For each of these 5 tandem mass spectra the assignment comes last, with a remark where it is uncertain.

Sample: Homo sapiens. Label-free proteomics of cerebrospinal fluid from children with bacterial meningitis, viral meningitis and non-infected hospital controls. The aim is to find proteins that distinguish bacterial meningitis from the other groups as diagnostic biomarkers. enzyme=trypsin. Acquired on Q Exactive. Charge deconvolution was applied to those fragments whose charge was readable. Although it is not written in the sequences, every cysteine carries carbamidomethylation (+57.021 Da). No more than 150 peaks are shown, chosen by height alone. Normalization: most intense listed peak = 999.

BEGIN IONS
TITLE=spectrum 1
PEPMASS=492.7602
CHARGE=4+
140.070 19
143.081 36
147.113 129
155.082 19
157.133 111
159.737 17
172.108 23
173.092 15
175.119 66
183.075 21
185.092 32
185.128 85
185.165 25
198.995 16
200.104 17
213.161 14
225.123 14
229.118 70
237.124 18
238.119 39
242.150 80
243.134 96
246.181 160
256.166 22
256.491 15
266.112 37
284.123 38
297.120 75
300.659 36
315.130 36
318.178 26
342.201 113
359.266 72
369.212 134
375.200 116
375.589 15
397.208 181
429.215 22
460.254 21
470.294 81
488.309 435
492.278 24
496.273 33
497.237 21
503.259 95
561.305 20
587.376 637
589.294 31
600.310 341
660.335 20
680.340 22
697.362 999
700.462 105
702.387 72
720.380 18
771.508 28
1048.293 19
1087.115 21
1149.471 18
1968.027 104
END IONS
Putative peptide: AALEGFLAALQADPPQAER
Conf.: 0.99
Lower-ranked matches: nothing close
Mods: none | Bond coverage: 9 of 18 | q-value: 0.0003 | Protein match: Amyloid beta precursor like protein 1 (APLP1, P51693) | Residues: 390-408 | Order taken from the database: E4-F6, A8-D13, A17-E18
Peak annotations: 175.119 is y1 | 375.200 is y3 | 503.259 is y4 | 600.310 is y5 | 300.659 is y5++ | 697.362 is y6 | 143.081 is b2 | 256.166 is b3 | 589.294 is b6 | 702.387 is b7 | 680.340 is y6-NH3 | 497.237 is y9-H2O++ | 561.305 is a6 | 1968.027 is prec | 284.123 is int ADP | 315.130 is int QAD

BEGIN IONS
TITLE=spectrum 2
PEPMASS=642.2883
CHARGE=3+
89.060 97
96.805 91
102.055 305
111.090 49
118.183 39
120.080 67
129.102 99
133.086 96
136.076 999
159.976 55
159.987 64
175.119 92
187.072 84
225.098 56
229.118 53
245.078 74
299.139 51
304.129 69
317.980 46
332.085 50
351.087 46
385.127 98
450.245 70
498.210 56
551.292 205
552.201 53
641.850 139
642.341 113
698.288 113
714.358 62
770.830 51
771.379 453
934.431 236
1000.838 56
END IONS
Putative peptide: unidentified

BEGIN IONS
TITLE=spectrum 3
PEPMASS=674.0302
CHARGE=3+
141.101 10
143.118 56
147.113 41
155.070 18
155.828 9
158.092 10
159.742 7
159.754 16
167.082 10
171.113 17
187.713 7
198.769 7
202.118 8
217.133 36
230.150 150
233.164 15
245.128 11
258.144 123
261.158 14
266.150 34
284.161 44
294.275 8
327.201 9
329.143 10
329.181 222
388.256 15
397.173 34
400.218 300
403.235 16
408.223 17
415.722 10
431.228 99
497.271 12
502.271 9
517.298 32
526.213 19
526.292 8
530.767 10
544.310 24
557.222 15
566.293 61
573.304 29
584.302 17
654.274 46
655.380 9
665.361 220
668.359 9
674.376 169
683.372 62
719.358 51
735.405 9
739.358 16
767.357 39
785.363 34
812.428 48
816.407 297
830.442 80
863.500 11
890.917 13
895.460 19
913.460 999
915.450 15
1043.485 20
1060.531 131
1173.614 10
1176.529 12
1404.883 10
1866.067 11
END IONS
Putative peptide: unknown

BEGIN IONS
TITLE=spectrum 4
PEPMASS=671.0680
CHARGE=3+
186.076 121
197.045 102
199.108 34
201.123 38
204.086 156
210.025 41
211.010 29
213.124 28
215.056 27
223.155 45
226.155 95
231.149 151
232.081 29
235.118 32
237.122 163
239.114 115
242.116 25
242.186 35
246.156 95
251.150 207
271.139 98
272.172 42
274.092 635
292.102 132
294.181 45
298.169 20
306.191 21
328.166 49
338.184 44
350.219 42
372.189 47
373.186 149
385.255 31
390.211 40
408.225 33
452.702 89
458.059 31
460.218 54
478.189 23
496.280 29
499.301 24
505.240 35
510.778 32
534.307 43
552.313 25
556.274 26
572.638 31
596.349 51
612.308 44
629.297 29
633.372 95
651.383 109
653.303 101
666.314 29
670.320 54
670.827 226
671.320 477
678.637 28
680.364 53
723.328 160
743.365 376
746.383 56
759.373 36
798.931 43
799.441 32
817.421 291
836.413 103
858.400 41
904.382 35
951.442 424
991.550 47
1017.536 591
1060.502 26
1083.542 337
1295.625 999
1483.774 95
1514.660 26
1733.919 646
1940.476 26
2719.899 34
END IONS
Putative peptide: no peptide assigned

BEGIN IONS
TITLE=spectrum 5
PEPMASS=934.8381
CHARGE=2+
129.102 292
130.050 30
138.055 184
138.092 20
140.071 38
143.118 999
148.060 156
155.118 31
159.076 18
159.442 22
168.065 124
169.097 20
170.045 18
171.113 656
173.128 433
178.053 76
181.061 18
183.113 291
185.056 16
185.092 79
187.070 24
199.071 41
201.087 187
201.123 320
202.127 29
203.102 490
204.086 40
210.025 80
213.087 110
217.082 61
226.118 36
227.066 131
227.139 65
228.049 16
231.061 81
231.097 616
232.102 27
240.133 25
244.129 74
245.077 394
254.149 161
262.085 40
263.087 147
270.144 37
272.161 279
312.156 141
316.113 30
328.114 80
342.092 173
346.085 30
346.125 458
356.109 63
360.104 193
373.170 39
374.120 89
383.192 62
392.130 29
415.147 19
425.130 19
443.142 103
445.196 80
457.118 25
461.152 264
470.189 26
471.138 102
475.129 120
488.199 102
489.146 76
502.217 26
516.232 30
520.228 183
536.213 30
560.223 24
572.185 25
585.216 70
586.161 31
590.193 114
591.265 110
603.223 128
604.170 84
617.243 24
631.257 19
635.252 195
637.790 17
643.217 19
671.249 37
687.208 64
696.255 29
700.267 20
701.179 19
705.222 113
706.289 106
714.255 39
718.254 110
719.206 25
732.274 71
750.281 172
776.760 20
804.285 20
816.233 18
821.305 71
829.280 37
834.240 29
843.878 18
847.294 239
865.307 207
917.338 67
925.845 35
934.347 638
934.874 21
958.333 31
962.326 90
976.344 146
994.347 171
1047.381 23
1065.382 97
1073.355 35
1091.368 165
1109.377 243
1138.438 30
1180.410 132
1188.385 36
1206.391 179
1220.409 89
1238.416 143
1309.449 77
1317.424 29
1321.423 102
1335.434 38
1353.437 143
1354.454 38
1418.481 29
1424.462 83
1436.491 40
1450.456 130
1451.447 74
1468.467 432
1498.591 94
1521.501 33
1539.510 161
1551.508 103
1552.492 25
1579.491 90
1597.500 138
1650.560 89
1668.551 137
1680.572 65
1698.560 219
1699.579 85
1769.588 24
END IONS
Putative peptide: no peptide assigned